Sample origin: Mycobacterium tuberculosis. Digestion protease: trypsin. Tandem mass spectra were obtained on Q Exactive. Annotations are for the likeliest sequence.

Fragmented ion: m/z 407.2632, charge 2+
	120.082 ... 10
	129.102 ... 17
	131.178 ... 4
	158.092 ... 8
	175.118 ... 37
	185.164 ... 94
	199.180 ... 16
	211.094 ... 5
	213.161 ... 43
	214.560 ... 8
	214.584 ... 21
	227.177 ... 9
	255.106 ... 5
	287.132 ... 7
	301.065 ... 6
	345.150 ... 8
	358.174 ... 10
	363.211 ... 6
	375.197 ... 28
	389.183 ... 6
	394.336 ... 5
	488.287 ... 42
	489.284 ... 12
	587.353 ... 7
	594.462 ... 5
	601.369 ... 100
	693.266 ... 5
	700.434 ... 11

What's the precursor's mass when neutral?
A neutral mass of 812.512 Da follows from (m/z − 1.00728) × 2.

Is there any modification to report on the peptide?
The answer is no.

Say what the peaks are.
| m/z | ion |
|---|---|
| 158.092 | y1-NH3 |
| 175.118 | y1 |
| 185.164 | a2 |
| 199.180 | internal II-CO |
| 213.161 | b2 |
| 227.177 | internal II |
| 287.132 | y2-NH3 |
| 358.174 | y3-NH3 |
| 375.197 | y3 |
| 488.287 | y4 |
| 601.369 | y5 |
| 700.434 | y6 |

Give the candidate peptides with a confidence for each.
LVIIAER 0.98

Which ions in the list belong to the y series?
y1, y3, y4, y5 and y6.

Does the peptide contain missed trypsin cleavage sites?
None present.

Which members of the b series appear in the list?
b2.